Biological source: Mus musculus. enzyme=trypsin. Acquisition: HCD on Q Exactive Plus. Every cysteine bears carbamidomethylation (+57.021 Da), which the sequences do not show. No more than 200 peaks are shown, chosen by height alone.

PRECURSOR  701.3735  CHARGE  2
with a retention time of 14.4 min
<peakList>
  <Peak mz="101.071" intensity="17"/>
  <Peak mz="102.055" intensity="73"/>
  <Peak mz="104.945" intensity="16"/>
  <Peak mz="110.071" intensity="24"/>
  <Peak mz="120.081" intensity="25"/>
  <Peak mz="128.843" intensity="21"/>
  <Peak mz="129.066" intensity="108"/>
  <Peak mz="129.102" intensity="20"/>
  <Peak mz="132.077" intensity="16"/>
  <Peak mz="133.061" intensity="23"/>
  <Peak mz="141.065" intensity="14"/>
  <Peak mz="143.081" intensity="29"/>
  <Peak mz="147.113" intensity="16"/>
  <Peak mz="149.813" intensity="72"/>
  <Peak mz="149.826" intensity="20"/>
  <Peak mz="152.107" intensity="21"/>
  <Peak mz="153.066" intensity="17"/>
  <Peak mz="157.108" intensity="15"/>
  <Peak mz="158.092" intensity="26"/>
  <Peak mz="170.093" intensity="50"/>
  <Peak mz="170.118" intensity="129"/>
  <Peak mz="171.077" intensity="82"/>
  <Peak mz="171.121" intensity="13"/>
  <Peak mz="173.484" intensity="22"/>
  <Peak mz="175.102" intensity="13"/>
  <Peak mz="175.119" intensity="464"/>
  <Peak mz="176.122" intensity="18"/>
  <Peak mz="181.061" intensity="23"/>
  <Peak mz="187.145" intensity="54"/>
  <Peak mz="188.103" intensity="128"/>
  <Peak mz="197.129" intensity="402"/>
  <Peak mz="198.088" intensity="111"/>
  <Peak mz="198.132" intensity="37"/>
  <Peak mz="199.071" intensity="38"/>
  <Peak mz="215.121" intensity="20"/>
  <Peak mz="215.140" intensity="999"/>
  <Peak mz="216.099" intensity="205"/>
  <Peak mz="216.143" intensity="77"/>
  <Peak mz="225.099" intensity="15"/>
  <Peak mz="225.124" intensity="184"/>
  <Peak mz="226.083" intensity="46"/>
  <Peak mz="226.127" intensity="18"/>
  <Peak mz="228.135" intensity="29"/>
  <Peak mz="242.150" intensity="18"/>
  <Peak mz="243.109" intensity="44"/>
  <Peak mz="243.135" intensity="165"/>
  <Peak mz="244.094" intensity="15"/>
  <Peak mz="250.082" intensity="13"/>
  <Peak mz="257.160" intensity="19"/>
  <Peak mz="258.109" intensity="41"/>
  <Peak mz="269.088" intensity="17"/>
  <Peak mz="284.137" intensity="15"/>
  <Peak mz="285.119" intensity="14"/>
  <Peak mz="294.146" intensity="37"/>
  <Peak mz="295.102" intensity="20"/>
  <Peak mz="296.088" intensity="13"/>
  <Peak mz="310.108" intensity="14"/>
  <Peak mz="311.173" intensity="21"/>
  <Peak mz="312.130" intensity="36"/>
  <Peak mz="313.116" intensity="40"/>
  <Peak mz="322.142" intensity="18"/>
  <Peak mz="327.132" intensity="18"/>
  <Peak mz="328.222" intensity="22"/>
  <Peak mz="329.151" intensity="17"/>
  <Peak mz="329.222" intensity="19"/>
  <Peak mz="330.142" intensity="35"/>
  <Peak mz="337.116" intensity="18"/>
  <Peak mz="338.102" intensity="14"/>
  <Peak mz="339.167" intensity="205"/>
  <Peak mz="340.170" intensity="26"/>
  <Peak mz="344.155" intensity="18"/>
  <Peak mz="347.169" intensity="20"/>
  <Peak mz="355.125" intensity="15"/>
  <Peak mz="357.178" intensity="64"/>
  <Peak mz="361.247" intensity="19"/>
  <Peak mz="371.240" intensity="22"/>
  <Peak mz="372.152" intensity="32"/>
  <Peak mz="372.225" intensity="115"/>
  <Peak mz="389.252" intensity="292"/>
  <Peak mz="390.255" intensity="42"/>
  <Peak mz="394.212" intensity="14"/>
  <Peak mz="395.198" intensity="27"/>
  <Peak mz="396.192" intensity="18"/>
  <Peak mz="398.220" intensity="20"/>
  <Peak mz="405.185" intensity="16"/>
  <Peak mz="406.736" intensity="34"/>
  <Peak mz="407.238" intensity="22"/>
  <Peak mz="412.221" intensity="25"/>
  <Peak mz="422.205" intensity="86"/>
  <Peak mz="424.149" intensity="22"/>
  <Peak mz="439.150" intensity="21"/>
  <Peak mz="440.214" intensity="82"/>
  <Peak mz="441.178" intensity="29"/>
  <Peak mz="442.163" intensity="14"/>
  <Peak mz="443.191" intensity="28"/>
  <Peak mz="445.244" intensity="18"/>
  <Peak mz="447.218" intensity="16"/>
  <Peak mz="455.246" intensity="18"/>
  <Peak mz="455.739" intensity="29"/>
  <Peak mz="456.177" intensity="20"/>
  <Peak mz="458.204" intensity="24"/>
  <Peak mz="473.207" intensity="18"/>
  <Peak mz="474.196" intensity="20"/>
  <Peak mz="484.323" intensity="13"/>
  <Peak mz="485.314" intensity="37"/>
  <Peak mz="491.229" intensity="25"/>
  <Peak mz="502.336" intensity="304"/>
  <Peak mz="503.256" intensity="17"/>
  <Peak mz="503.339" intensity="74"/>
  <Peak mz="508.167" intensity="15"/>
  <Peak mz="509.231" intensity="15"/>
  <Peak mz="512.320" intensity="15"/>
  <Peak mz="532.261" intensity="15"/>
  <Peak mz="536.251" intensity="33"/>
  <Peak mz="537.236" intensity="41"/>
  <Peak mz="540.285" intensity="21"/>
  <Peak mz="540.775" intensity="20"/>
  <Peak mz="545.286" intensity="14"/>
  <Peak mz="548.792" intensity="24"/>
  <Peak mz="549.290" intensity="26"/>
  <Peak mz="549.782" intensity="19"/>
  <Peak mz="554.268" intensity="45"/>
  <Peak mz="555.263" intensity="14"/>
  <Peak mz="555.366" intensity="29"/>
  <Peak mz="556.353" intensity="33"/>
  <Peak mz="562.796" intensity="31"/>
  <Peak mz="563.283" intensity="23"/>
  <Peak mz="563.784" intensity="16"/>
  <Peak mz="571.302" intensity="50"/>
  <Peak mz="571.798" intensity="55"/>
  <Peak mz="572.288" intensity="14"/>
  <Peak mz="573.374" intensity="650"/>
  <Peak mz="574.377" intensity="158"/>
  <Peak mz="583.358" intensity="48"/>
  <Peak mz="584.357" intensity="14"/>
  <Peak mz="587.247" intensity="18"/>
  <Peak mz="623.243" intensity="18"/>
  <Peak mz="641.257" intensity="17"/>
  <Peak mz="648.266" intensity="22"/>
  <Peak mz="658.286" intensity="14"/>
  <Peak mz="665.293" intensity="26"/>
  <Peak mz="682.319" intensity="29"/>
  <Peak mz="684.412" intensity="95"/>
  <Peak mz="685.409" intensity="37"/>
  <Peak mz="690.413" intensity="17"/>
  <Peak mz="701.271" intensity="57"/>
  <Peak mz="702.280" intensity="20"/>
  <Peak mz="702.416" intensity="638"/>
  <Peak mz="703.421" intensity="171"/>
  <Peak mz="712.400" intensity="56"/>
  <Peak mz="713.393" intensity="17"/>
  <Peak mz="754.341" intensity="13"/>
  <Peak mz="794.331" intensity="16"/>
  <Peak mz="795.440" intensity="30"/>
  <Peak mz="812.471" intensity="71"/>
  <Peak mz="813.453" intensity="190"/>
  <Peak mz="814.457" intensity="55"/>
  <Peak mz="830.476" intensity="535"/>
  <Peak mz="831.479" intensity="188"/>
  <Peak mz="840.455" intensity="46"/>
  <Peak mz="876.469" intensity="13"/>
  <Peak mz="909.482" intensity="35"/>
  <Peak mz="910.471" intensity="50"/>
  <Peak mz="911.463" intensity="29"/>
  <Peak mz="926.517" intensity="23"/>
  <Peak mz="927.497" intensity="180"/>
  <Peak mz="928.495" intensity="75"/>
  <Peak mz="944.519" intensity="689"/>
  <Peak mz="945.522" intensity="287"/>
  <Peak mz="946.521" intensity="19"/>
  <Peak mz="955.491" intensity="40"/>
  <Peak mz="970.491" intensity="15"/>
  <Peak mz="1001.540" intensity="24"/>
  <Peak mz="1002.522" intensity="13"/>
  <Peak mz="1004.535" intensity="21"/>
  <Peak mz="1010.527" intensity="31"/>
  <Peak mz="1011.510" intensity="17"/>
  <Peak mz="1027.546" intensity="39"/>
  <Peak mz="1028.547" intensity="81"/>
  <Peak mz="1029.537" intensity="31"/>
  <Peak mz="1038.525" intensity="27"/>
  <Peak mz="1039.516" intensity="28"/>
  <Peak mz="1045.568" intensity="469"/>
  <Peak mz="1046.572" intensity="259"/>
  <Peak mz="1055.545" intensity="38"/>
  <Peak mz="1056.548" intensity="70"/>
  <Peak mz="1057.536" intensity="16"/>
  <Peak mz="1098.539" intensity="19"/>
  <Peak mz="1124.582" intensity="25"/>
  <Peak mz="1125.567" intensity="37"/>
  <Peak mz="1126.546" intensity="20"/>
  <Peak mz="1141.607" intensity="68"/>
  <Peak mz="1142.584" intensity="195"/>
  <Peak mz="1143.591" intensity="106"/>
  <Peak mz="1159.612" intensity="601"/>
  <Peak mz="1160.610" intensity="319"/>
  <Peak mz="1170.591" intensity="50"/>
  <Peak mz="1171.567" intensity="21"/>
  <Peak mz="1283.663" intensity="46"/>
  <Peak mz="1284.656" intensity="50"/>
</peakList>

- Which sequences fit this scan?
  - EINTNQEALK[+86.0368]R [highly likely]

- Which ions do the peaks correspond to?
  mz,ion
101.071,Imm-Q
102.055,a1
157.108,y1-H2O
158.092,y1-NH3
175.119,y1
176.122,y1 isotope
188.103,int(NT-CO)
198.088,int(NT-H2O)
215.140,a2
216.099,int(NT)
216.143,a2 isotope
225.124,b2-H2O
226.127,b2-H2O isotope
228.135,int(IN)
243.109,int(NQ)
243.135,b2
258.109,int(QE)
312.130,int(NTN-H2O)
328.222,int(LK[+86.0368])
330.142,int(NTN)
339.167,b3-H2O
340.170,b3-H2O isotope
344.155,int(TNQ)
357.178,b3
371.240,y2-H2O
372.152,int(NQE)
372.225,y2-NH3
389.252,y2
390.255,y2 isotope
406.736,y6-H2O 2+
407.238,y6-H2O 2+ isotope
440.214,b4-H2O
443.191,int(NQEA)
458.204,int(NTNQ)
484.323,y3-H2O
485.314,y3-NH3
502.336,y3
503.339,y3 isotope
555.366,y4-H2O
556.353,y4-NH3
571.302,y9-H2O 2+
571.798,y9-NH3 2+
573.374,y4
574.377,y4 isotope
682.319,b6-H2O
684.412,y5-H2O
685.409,y5-H2O isotope
812.471,y6-H2O
813.453,y6-NH3
814.457,y6-NH3 isotope
830.476,y6
831.479,y6 isotope
927.497,y7-NH3
928.495,y7-NH3 isotope
944.519,y7
945.522,y7 isotope
946.521,y7 2nd isotope
1028.547,y8-NH3
1045.568,y8
1046.572,y8 isotope
1141.607,y9-H2O
1142.584,y9-NH3
1143.591,y9-NH3 isotope
1159.612,y9
1160.610,y9 isotope

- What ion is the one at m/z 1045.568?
  That's y8 at m/z 1045.568, in other words the last 8 residues (TNQEALKR), charge 1+.

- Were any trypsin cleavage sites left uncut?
  Count: 0.

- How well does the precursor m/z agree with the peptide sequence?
  The m/z calculates to 701.3703, so the error is +4.6 ppm.